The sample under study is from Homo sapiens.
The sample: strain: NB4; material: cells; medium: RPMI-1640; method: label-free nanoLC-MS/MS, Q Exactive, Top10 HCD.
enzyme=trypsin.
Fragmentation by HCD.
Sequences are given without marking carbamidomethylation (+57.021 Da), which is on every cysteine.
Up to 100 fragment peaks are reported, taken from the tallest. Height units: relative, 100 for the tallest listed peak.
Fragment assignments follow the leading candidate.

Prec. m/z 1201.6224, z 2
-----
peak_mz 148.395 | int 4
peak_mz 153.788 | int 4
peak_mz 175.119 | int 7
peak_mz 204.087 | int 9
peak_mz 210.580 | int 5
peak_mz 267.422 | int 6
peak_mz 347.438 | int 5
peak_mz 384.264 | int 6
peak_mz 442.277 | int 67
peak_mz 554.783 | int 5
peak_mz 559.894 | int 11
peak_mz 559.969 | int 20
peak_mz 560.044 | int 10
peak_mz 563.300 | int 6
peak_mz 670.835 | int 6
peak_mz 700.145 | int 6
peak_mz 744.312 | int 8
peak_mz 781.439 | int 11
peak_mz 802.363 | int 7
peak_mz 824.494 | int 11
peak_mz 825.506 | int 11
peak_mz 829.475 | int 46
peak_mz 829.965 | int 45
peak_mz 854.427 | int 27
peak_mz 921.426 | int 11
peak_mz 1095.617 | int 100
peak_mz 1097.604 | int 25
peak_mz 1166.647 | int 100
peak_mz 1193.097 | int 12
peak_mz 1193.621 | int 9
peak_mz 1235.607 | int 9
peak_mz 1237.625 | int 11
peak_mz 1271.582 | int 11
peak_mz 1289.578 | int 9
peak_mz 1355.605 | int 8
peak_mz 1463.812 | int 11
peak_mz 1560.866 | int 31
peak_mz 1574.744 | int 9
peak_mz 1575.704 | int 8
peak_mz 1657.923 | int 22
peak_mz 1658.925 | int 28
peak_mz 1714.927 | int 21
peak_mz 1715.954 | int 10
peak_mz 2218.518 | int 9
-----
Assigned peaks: y1 = 175.119 | y4 = 442.277 | y8 = 824.494 | y11 = 1095.617 | y12 = 1166.647 | y15 = 1463.812 | y16 = 1560.866 | y17 = 1657.923 | y17²⁺ = 829.475 | y18 = 1714.927 | b8 = 744.312 | b14-NH3 = 1289.578 | y17 M+1 = 1658.925
Candidate peptides:
1) LSEGEGNGPPPTVAPSSPSVVPVAR as its M+1 isotope - 0.90
Molecular formula: C104H169N29O36
Monoisotopic mass: 2400.2285 Da
Share of listed intensity explained: 58%
From protein: TBC1 domain family member 2B (TBC1D2B, Q9UPU7)
Position in protein: 457-481
Measured neutral mass: 2401.230 Da (M+1 peak)
Order not fixed by the main ion series: L1-N7, P11-V13, P15-S17, P18-V21, P22-A24